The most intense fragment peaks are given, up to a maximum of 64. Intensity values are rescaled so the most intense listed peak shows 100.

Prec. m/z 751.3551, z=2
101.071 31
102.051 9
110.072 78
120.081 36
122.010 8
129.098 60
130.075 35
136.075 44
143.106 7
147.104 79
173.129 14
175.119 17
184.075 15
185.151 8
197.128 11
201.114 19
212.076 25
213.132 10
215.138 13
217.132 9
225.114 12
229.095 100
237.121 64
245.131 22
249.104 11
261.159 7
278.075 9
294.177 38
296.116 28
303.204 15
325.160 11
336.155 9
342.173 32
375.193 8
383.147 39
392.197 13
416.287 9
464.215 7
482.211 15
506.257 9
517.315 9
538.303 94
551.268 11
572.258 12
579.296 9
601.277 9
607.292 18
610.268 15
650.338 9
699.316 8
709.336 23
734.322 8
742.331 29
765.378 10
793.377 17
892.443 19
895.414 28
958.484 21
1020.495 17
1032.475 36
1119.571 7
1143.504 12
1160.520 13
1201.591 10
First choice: NNIQHWVQVSC(+45.99)K
Probability: 99%
Lower-ranked matches: none found
Calculated monoisotopic mass: 1500.6966 Da; Intensity explained: 38%; Bond coverage: 8 of 11; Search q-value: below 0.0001; From protein: Nucleoporin 210 (NUP210, A0A8V1A6M1); Residues: 698-709; Protein's organism: Gallus gallus; Residues whose order the peaks leave open: S10-K12
Ion assignments:
Imm-Q: 101.071
Imm-H: 110.072
b2: 229.095
b3: 342.173
y3: 383.147
y4: 482.211
int. QHWV: 551.268
y9-NH3++: 572.258
a5: 579.296
b5: 607.292
y5: 610.268
y6: 709.336
a6: 765.378
b6: 793.377
b7: 892.443
y7: 895.414
b8: 1020.495
y8: 1032.475
b9: 1119.571
y9-NH3: 1143.504
y9: 1160.520

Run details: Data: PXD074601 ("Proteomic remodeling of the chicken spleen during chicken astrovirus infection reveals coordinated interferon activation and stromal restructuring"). Biological source: Gallus gallus. The sample: strain: specific-pathogen-free White Leghorn; material: spleen; time: 4 days post-infection. Proteins were cut into peptides with trypsin. Acquisition instrument: Q Exactive.